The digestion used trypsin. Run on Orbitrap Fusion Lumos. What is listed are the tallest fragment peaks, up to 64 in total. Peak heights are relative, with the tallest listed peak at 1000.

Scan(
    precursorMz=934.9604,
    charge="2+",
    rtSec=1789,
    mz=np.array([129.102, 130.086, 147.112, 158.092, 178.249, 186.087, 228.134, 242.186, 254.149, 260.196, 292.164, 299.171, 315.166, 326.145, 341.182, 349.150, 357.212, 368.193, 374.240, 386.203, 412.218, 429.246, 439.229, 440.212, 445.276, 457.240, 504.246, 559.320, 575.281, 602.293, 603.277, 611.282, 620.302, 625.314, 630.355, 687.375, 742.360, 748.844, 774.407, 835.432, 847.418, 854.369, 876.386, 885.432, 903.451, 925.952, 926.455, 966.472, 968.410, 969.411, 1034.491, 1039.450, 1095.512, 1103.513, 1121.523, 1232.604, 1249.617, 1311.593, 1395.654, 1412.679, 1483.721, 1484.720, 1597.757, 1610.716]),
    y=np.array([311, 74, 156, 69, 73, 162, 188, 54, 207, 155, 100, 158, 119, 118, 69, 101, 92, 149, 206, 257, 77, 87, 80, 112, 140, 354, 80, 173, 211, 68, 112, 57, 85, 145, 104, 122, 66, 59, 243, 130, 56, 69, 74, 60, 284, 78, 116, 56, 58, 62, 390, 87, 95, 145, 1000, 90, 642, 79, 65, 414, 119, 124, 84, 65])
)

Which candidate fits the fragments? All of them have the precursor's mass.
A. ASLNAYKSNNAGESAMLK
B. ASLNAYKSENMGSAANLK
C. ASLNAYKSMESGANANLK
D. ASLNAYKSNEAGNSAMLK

Option: C; peptide: ASLNAYKSMESGANANLK.

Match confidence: 99%
Matched peaks: y11 = 1121.52 | y12 = 1249.62 | y13 = 1412.68 | y10 = 1034.49 | b5 = 457.24 | y1-H2O = 129.10 | y9 = 903.45 | b4 = 386.20 | y8 = 774.41 | b3-H2O = 254.15 | y3 = 374.24 | internal LN = 228.13 | y5 = 559.32 | internal NA = 186.09 | internal LNA = 299.17 | y1 = 147.11 | y2 = 260.20 | b4-H2O = 368.19 | y12(2+) = 625.31 | y11-H2O = 1103.51 | y4 = 445.28 | b8 = 835.43 | y14 M+1 = 1484.72 | y7 = 687.38 | internal SLN = 315.17 | y14 = 1483.72 | precursor-NH3(2+) = 926.46 | b5-NH3 = 440.21 | b6-NH3 = 603.28 | y6 = 630.36 | internal NAY = 349.15 | internal YK = 292.16 | b10 = 1095.51 | y3-NH3 = 357.21 | a5 = 429.25 | b6 = 620.30 | y15 = 1597.76 | b5-H2O = 439.23 | precursor-H2O(2+) = 925.95 | y1-NH3 = 130.09 | internal NA-CO = 158.09 | b6-H2O = 602.29 | y14(2+) = 742.36 | y13-NH3 = 1395.65 | y9-H2O = 885.43 | b12-H2O(2+) = 611.28 | y16-NH3(2+) = 847.42 | b9 = 966.47 | y2-H2O = 242.19